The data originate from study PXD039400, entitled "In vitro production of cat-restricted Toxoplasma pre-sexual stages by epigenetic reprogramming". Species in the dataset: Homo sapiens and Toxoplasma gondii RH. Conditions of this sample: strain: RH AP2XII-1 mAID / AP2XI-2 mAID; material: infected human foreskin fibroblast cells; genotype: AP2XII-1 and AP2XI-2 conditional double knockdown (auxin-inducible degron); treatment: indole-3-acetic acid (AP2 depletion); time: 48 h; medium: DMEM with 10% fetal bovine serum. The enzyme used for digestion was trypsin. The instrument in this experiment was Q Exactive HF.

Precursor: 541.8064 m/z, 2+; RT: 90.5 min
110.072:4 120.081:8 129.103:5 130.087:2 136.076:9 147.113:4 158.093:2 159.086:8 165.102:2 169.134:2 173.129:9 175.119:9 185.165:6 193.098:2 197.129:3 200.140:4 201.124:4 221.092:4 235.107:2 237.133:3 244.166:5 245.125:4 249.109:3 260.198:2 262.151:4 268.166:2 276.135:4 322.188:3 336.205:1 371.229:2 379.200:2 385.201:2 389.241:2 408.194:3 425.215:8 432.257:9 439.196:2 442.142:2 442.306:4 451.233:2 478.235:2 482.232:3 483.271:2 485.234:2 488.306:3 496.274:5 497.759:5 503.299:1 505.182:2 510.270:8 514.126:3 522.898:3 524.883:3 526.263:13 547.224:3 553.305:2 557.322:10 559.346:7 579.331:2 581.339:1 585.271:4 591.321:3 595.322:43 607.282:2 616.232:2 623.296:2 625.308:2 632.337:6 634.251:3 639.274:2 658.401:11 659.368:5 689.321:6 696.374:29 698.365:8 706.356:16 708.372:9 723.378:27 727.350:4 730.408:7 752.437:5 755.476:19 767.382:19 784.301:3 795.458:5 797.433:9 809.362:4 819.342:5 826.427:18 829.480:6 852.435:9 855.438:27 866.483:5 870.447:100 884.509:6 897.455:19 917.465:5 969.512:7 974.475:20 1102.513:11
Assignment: LVFQYAVSR
Match probability: 0.99
Lower-ranked matches: none
Mods: none; Molecular formula: C51H79N13O13; Theoretical neutral mass: 1081.5920 Da; Precursor error: +5.7 ppm; Share of listed intensity explained: 35%; Cleavages seen: 7 of 8; Residues whose order the peaks leave open: A6-V7
Labelled peaks: 870.447 y7, 595.322 y5, 723.378 y6, 706.356 y6-NH3, 136.076 immonium Y, 852.435 y7-H2O, 175.119 y1, 432.257 y4, 120.081 immonium F, 969.512 y8, 185.165 a2, 262.151 y2, 245.125 y2-NH3, 439.196 internal FQY, 158.093 y1-NH3